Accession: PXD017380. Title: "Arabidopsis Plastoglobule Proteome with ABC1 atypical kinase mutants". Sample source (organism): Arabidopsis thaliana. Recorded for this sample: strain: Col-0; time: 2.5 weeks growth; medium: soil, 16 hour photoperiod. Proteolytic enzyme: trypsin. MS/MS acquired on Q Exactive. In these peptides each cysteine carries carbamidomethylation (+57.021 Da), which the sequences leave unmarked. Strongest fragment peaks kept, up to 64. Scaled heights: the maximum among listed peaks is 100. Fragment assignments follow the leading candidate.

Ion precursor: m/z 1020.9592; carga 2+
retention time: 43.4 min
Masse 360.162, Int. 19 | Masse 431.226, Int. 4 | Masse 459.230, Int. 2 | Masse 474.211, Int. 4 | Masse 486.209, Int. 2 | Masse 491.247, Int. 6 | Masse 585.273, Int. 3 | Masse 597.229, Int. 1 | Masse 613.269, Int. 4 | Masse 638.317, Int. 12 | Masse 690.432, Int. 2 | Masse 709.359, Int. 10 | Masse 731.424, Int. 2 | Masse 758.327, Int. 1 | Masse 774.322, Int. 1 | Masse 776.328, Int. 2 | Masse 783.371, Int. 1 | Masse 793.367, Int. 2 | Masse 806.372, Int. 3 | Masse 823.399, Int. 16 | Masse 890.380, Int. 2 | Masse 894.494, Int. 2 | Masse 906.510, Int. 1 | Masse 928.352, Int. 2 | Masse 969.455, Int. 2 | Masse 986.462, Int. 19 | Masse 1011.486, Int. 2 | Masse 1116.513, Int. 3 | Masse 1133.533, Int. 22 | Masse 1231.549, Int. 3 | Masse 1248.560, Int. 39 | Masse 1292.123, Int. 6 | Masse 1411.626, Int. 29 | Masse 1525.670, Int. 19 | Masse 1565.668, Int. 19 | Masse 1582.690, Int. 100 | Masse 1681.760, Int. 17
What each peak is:
  1582.690 y13
  1248.560 y10
  1411.626 y11
  1133.533 y9
  360.162 b3
  1525.670 y12
  986.462 y8
  1565.668 y13-NH3
  1681.760 y14
  823.399 y7
  638.317 y5
  709.359 y6
  491.247 y4
  613.269 b6-NH3
  806.372 y7-NH3
  1116.513 y9-NH3
  776.328 b7-NH3
  793.367 b7
  890.380 b8-H2O
  459.230 b4
Sequence: MDLVGNYDFYNAFQESK [almost certain]
Mods: none | Explained intensity: 89% | Bond coverage: 11 of 16 | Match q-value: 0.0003 | Order not fixed by the main ion series: M1-L3, Q14-K17